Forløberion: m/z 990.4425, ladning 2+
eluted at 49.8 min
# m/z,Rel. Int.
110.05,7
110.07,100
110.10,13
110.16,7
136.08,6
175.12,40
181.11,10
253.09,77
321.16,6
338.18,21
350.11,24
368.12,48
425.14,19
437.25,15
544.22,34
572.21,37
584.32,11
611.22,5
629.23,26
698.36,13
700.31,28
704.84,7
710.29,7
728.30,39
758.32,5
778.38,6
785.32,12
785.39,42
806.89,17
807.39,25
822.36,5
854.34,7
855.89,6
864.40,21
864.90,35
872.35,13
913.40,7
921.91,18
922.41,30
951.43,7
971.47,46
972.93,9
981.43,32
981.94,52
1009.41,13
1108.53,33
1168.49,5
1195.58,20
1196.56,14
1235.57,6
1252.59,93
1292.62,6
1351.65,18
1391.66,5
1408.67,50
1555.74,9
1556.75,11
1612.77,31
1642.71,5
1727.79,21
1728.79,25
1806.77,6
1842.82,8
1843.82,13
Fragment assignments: 110.07 [imm(H)]; 136.08 [imm(Y)]; 175.12 [y1+]; 253.09 [b2+]; 321.16 [y2-NH3+]; 338.18 [y2+]; 350.11 [b3-H2O+]; 368.12 [b3+]; 425.14 [b4+]; 437.25 [y3+]; 544.22 [a5+]; 572.21 [b5+]; 584.32 [y4+]; 611.22 [b6-H2O+]; 629.23 [b6+]; 698.36 [y5+]; 700.31 [a7+]; 704.84 [y12++]; 710.29 [b7-H2O+]; 728.30 [b7+]; 778.38 [y13++]; 785.32 [b8+]; 785.39 [y6+]; 806.89 [y14++]; 807.39 [y14++ 13C]; 854.34 [b9-H2O+]; 855.89 [y15-NH3++]; 864.40 [y15++]; 864.90 [y15++ 13C]; 872.35 [b9+]; 913.40 [y16-NH3++]; 921.91 [y16++]; 922.41 [y16++ 13C]; 971.47 [y7+]; 981.43 [parent-H2O++]; 981.94 [parent-NH3++]; 1009.41 [b10+]; 1108.53 [y8+]; 1252.59 [y10+]; 1351.65 [y11+]; 1391.66 [y12-NH3+]; 1408.67 [y12+]; 1555.74 [y13+]; 1556.75 [y13+ 13C]; 1612.77 [y14+]; 1642.71 [b15+]; 1727.79 [y15+]; 1728.79 [y15+ 13C]; 1842.82 [y16+]; 1843.82 [y16+ 13C]
Rank 1: HDDGFGVGSHWSNFVYR, 99%
Modifications: none
Elemental formula: C90H118N26O26
Precursor error: -0.3 ppm
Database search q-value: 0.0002
From protein: Uncharacterized protein LOC116289070 (LOC116289070, A0A6P8H8J2)
Location: 207-223

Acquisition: Taxonomy: Actinia fragacea. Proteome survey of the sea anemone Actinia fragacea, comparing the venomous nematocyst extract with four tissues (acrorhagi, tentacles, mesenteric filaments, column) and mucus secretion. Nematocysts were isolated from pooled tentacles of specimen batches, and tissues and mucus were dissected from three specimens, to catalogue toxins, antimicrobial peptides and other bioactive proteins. Digested with trypsin. Which instrument and fragmentation? Q Exactive HF and HCD.